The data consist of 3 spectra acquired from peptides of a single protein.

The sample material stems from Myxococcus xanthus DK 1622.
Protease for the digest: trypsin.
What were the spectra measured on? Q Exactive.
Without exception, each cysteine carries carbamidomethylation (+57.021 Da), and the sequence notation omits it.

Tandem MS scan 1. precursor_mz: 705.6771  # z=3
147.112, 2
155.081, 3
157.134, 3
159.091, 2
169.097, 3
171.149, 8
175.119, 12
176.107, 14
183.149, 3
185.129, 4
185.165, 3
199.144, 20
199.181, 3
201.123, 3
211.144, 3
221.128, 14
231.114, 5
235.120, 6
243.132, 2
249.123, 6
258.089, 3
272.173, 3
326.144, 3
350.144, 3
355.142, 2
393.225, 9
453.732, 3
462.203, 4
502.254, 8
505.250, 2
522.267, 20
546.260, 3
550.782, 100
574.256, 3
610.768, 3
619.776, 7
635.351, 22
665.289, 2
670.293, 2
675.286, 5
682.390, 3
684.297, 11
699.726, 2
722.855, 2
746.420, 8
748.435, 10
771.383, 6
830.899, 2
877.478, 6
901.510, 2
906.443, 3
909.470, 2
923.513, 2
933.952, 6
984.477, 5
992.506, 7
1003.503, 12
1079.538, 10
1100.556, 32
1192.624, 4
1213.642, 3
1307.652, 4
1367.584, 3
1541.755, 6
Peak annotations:
y1 +R	175.119
y3 +AF	393.225
y4 +E	522.267
y5 +I	635.351
y6 +L	748.435
y7 +E	877.478
y8 +D	992.506
y9 +S	1079.538
y10 +L	1192.624
y11 +D	1307.652
y12^2 +H	722.855
y13 +P	1541.755
y13^2	771.383
y16^2 +TSH	933.952
y17^2 +T	984.477
b2 +FT	249.123
b8^2	462.203
b11^2 +LSD	619.776
b12 +E	1367.584
b12^2	684.297
b2-H2O	231.114
b11-H2O^2	610.768
b12-H2O^2	675.286
a2	221.128
internal LS	201.123
internal HP	235.120
internal EL	243.132
internal TSH	326.144
internal PHD	350.144
internal PHDLSD	665.289
Possible sequences: {"FTTSHPHDLSDELIEAFR": "very strong"}

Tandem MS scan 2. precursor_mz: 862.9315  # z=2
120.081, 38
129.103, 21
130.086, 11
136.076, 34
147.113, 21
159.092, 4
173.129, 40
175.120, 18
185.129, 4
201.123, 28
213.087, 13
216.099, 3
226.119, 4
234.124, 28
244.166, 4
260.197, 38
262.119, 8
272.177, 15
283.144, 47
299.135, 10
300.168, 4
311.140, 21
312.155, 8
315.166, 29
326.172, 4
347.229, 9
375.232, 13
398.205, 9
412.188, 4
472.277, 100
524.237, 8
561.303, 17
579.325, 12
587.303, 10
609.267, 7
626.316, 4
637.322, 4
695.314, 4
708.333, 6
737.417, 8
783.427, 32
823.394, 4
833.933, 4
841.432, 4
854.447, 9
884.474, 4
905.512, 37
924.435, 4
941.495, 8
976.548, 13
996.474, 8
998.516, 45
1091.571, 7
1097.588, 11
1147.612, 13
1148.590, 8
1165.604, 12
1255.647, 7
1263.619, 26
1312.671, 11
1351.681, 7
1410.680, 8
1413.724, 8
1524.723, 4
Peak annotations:
y1 +K	147.113
y3 +TV	347.229
y7	737.417
y9 +PA	905.512
y10 +A	976.548
y11 +D	1091.571
y12 +G	1148.590
y13 +D	1263.619
y14 +F	1410.680
y15 +N	1524.723
b2 +TV	201.123
b3 +N	315.166
y1-H2O	129.103
y1-NH3	130.086
a2	173.129
internal AGS	216.099
internal PAG	226.119
immonium F	120.081
Possible sequences: {"TVNFDGDAPAGSFVTVK": "very strong"}
Likely interfering peptide: FYTGGTVGGTPVDPDIK/2 at m/z 862.43, with y2 260.197, b2 311.140, b3 412.188, y4 472.277, y5 587.303, y7 783.427, y8 884.474, y9 941.495, y10 998.516, y11 1097.588, y13 1255.647, y14 1312.671, y15 1413.724

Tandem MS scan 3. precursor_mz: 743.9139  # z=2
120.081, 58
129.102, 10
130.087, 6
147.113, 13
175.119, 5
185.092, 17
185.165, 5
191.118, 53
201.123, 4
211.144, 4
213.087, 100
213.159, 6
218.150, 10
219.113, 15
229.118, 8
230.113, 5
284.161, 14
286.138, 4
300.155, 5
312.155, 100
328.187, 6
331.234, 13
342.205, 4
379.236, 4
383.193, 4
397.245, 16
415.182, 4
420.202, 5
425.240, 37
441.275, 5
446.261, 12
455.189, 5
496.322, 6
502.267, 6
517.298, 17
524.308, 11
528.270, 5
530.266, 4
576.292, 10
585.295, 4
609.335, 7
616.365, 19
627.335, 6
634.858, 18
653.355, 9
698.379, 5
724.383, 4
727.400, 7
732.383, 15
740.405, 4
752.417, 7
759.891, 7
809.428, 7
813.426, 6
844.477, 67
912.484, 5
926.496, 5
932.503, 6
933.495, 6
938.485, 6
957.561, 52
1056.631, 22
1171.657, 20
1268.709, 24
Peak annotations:
y1 +K	147.113
y2 +A	218.150
y3 +L	331.234
y4 +D	446.261
y5 +A	517.298
y6 +V	616.365
y8 +VE	844.477
y9 +L	957.561
y10 +V	1056.631
y11 +D	1171.657
y12 +P	1268.709
y12^2	634.858
b2 +AF	219.113
b5 +PDV	530.266
y1-H2O	129.102
y1-NH3	130.087
y2-NH3	201.123
y7-H2O	727.400
a2	191.118
a5	502.267
internal PD-CO	185.092
internal VL-CO	185.165
internal PD	213.087
internal VL	213.159
internal VE	229.118
internal VAD	286.138
internal EVA	300.155
internal PDV	312.155
internal DVL	328.187
internal LVE	342.205
internal EVAD	415.182
internal PDVL	425.240
internal PDVLV	524.308
internal PDVLVE	653.355
immonium F	120.081
Possible sequences: {"AFPDVLVEVADLAK": "very strong"}

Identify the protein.
tRNA-2-methylthio-N(6)-dimethylallyladenosine synthase (miaB, Q1D5V7).

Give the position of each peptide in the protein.
AFPDVLVEVADLAK (177-190), FTTSHPHDLSDELIEAFR (230-247), TVNFDGDAPAGSFVTVK (406-422).

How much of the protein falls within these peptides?
11% (49 of 462 residues).